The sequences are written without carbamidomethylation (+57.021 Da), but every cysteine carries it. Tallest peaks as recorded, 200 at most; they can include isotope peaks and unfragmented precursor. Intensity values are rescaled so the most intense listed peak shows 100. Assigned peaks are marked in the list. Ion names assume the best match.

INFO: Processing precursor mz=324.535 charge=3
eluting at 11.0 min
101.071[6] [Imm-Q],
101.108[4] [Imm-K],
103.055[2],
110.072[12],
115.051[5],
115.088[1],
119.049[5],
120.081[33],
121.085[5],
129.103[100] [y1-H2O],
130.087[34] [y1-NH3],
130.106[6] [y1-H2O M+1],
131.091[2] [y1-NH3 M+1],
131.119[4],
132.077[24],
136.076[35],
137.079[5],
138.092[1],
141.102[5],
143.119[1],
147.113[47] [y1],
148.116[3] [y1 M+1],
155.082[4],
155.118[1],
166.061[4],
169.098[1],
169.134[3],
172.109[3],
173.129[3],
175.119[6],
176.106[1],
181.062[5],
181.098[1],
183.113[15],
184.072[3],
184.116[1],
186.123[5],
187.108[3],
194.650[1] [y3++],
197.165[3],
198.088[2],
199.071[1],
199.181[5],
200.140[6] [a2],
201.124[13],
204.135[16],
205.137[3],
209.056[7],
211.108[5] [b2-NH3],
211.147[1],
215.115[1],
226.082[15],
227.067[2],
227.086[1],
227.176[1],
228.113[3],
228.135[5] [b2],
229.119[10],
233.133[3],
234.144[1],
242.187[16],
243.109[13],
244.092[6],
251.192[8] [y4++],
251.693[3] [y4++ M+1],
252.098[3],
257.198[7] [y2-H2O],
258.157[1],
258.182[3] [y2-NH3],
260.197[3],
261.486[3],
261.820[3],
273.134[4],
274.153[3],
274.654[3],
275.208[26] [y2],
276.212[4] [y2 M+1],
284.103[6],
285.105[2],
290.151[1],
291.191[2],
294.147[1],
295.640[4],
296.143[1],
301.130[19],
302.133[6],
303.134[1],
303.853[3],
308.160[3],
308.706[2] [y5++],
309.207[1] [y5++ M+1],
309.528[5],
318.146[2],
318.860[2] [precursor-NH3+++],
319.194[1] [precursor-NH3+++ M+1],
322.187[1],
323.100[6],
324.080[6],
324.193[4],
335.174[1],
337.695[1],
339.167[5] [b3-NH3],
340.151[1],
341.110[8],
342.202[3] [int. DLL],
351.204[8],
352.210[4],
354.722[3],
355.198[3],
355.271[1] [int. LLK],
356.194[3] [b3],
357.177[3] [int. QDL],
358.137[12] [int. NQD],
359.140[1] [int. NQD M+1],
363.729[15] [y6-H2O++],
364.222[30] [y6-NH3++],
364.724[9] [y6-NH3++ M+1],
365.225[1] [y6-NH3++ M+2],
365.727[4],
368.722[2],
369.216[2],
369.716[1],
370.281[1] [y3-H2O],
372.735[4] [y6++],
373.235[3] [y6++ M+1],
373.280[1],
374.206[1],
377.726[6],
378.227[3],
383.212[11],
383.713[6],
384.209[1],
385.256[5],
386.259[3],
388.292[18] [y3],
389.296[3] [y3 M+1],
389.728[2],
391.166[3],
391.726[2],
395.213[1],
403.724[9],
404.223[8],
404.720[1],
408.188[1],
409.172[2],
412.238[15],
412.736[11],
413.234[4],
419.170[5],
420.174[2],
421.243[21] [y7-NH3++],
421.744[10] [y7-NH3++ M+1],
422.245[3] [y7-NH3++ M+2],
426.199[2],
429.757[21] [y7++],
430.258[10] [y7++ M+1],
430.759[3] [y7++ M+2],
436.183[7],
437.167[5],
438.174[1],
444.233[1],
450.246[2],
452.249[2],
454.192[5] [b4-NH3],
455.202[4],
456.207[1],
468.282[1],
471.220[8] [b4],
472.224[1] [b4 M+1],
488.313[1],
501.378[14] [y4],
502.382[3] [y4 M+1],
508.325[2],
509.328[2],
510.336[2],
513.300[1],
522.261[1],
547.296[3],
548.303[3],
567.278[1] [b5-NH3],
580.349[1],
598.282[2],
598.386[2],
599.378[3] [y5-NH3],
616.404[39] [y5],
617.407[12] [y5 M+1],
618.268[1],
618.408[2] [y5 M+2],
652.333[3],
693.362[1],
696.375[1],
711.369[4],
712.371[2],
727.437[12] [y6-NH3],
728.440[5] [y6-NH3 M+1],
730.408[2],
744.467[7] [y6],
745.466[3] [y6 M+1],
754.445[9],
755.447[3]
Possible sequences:
1. LNQDLLKK	almost certain, 99%
Modified residues: none
Chemical formula: C43H78N12O13
Calculated monoisotopic mass: 970.5811 Da
Bonds covered: 7 of 7
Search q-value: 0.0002
Protein match: 60S ribosomal protein L1, putative (PF3D7_1441200, Q8IL58)
Protein positions: 4-11
Protein's organism: Plasmodium falciparum
Residues whose order the peaks leave open: none

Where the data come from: The material is from Plasmodium falciparum 3D7. Sample conditions: strain: 3D7; material: gametocytes; extract: acid-extracted histones, in-gel digest. Protease used: trypsin. The instrument was Q Exactive Plus.